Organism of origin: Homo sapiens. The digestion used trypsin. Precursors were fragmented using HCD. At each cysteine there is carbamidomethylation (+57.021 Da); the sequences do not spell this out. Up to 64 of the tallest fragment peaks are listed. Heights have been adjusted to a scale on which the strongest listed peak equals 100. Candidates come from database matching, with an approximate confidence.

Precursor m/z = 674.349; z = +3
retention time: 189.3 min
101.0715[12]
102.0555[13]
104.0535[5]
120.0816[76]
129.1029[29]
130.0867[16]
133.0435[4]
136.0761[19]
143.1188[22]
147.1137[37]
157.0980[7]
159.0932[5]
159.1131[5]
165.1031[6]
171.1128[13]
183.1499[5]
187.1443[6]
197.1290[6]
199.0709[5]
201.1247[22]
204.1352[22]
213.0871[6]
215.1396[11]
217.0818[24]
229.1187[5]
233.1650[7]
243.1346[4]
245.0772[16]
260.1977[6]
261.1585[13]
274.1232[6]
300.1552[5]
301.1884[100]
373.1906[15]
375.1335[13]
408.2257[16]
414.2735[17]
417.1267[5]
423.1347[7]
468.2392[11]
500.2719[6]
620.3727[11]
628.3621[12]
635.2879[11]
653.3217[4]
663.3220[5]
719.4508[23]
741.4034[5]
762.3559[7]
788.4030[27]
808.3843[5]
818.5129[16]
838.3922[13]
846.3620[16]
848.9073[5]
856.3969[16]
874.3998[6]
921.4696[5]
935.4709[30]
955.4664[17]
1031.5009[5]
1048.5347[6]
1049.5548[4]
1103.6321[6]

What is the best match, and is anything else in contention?
VGETIESGTVIFCDVLPGK (99%)

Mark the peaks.
* 147.1137 = y1
* 204.1352 = y2
* 301.1884 = y3
* 414.2735 = y4
* 788.4030 = y7
* 935.4709 = y8
* 468.2392 = y8++
* 157.0980 = b2
* 500.2719 = b5
* 130.0867 = y1-NH3
* 129.1029 = a2
* 187.1443 = TI-CO internal
* 197.1290 = TI-H2O internal
* 199.0709 = ES-H2O internal
* 201.1247 = TV internal
* 215.1396 = TI internal
* 217.0818 = ES internal
* 243.1346 = IE internal
* 375.1335 = CDV internal
* 423.1347 = FCD internal
* 102.0555 = imm(E)
* 120.0816 = imm(F)
* 133.0435 = imm(C(cam))
Probably mixed in: DEDGLVVLVFNK, charge 2, m/z 674.37; its peaks: b2 245.0772, y2 261.1585, y3 408.2257, b4 417.1267, y6 719.4508, y7 818.5129